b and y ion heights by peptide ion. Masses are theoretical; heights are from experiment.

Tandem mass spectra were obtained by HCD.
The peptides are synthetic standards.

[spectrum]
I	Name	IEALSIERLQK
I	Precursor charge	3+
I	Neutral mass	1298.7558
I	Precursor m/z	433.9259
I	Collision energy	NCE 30
| m/z | intensidad | asignación |
| :-: | :-: | :-: |
| 147.113 | 18 | y1 |
| 243.134 | 38 | b2 |
| 275.171 | 3 | y2 |
| 314.171 | 11 | b3 |
| 388.255 | 1 | y3 |
| 393.745 | 7 | y6++ |
| 437.261 | 39 | y7++ |
| 493.803 | 34 | y8++ |
| 529.322 | 55 | y9++ |
| 544.357 | 13 | y4 |
| 593.843 | 40 | y10++ |
| 673.399 | 36 | y5 |
| 786.483 | 27 | y6 |
| 873.515 | 100 | y7 |
| 912.515 | 7 | b8 |
| 986.599 | 14 | y8 |
| 1057.636 | 1 | y9 |

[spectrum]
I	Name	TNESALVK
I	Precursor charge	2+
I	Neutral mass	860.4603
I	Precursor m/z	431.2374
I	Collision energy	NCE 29
| m/z | intensidad | asignación |
| :-: | :-: | :-: |
| 147.113 | 100 | y1 |
| 216.098 | 42 | b2 |
| 246.181 | 52 | y2 |
| 359.265 | 17 | y3 |
| 430.302 | 27 | y4 |
| 517.334 | 45 | y5 |
| 646.377 | 82 | y6 |
| 760.420 | 33 | y7 |

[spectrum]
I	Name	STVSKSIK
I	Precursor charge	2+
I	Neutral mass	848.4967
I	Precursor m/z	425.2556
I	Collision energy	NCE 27
| m/z | intensidad | asignación |
| :-: | :-: | :-: |
| 147.113 | 22 | y1 |
| 189.087 | 43 | b2 |
| 260.197 | 3 | y2 |
| 281.682 | 1 | y5++ |
| 288.155 | 2 | b3 |
| 331.216 | 31 | y6++ |
| 347.229 | 11 | y3 |
| 375.187 | 2 | b4 |
| 381.740 | 30 | y7++ |
| 475.324 | 9 | y4 |
| 503.282 | 2 | b5 |
| 562.356 | 77 | y5 |
| 590.314 | 4 | b6 |
| 661.424 | 100 | y6 |
| 703.398 | 5 | b7 |
| 762.472 | 6 | y7 |

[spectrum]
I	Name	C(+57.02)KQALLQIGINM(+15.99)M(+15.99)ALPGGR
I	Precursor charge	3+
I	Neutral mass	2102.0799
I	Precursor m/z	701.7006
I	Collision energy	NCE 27
| m/z | intensidad | asignación |
| :-: | :-: | :-: |
| 175.119 | 6 | y1 |
| 193.611 | 3 | y4++ |
| 289.133 | 4 | b2 |
| 301.160 | 3 | b5++ |
| 357.702 | 4 | b6++ |
| 386.215 | 100 | y4 |
| 417.191 | 6 | b3 |
| 421.731 | 10 | b7++ |
| 489.728 | 16 | y9++ |
| 499.299 | 17 | y5 |
| 506.784 | 5 | b9++ |
| 546.270 | 4 | y10++ |
| 570.336 | 17 | y6 |
| 574.781 | 3 | y11++ |
| 601.313 | 13 | b5 |
| 631.323 | 9 | y12++ |
| 693.865 | 6 | b12++ |
| 695.352 | 6 | y13++ |
| 714.397 | 16 | b6 |
| 717.371 | 9 | y7 |
| 767.383 | 5 | b13++ |
| 842.455 | 13 | b7 |
| 859.444 | 7 | b15++ |
| 864.407 | 4 | y8 |
| 955.539 | 9 | b8 |
| 978.450 | 15 | y9 |
| 1012.561 | 12 | b9 |
| 1125.645 | 8 | b10 |
| 1148.555 | 14 | y11 |
| 1261.639 | 3 | y12 |